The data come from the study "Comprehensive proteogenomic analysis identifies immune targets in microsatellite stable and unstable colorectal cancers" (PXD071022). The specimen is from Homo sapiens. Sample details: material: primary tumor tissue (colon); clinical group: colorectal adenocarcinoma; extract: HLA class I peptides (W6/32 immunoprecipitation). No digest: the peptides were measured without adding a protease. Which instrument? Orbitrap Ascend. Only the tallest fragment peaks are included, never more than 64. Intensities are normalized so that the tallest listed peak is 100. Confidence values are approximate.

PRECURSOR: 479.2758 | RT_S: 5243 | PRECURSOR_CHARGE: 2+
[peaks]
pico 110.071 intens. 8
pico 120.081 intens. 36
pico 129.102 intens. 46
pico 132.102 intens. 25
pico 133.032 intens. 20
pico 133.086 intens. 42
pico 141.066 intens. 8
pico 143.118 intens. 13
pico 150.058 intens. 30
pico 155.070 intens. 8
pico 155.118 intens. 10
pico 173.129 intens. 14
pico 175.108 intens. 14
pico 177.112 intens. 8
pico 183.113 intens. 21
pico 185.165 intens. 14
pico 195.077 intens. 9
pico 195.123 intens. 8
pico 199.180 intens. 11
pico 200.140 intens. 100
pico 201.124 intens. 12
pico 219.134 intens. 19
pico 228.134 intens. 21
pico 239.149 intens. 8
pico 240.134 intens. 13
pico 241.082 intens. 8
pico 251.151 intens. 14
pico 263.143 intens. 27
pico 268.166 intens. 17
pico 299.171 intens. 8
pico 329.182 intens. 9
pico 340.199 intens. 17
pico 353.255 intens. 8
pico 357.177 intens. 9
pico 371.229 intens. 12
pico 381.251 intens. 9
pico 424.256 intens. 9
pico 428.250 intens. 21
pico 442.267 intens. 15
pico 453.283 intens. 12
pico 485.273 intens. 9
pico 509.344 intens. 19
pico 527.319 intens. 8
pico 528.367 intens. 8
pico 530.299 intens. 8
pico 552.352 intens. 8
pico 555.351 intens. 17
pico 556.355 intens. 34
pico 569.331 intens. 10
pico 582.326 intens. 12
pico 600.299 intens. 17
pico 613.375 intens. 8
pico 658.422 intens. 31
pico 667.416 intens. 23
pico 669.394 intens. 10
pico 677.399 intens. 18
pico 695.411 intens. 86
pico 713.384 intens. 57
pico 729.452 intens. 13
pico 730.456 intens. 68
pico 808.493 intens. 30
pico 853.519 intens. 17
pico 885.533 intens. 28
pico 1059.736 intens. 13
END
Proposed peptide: GEKLPGLLM - 0.98
PTMs: none; Chemical formula: C43H76N10O12S; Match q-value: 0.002; Precursor neutral mass: 956.537 Da
Fragment matches: y1 (150.058); y2 (263.143); b4 (428.250); y5 (530.299); b6 (582.326); a7 (667.416); b7-H2O (677.399); b7 (695.411); b8 (808.493)